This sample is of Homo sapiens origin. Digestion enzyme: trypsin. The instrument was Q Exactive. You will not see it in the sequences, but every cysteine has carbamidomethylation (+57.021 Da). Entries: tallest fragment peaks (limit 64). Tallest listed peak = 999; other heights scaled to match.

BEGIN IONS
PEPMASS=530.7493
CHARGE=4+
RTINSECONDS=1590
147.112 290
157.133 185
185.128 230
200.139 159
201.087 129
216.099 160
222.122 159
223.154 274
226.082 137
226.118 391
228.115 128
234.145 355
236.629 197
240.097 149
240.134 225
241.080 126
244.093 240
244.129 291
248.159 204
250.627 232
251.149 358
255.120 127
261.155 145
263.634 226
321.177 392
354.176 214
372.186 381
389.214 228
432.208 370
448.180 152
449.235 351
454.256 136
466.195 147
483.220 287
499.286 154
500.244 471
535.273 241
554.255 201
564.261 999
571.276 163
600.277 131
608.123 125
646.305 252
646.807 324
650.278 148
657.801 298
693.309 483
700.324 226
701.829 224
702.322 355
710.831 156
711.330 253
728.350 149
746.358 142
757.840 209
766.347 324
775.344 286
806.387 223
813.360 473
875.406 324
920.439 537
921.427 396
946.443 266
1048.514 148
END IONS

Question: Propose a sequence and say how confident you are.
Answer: DKQQAEENEKNLEDQSSK [almost certain, 99%]

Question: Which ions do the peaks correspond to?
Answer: 564.261 is y5; 920.439 is y8; 693.309 is y6; 500.244 is b4; 321.177 is y3; 226.118 is b2-H2O; 372.186 is b3; 432.208 is y4-NH3; 702.322 is y12-NH3^2; 234.145 is y2; 449.235 is y4; 766.347 is y13-H2O^2; 646.807 is y11^2 13C; 657.801 is b11^2; 244.129 is b2; 147.112 is y1; 483.220 is b4-NH3; 775.344 is y13^2; 711.330 is y12^2 13C; 646.305 is y11^2; 244.093 is int(EN); 250.627 is b4^2; 700.324 is b6; 701.829 is y12-H2O^2; 806.387 is y7; 354.176 is b3-H2O; 554.255 is b5-NH3; 571.276 is b5; 216.099 is int(QS); 710.831 is y12^2; 1048.514 is y9; 226.082 is int(EN-H2O); 201.087 is int(AE)

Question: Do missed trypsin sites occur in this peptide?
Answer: After K2 and K10; 2 in total.

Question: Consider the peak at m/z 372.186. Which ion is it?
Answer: m/z 372.186 = b3; the first 3 residues (DKQ), charge 1+.